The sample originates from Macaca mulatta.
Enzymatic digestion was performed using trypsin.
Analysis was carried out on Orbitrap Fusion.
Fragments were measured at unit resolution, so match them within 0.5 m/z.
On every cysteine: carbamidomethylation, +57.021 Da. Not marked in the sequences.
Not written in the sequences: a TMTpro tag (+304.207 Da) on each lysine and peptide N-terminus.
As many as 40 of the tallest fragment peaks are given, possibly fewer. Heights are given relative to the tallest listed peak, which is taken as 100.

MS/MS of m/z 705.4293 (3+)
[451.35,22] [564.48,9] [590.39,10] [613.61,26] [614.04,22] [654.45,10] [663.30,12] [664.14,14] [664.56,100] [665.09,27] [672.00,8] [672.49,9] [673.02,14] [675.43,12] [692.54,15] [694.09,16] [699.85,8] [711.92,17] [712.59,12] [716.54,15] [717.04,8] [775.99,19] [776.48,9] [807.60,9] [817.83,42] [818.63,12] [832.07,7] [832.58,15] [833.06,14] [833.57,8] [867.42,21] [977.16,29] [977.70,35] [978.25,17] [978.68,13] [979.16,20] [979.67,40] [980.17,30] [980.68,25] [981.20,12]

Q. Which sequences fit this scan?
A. KLGGSQQDQIK (high, 99%)

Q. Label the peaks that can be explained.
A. 451.35: y1, 775.99: b9++, 711.92: b8++, 692.54: y3, 832.58: b10++ or b2-H2O, 675.43: y3-NH3, 590.39: b6++, 654.45: b7++, 564.48: y2, 807.60: y4, 699.85: prec-H2O+++

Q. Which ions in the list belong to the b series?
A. b6, b7, b8 and b9.

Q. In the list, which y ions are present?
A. y1, y2, y3 and y4.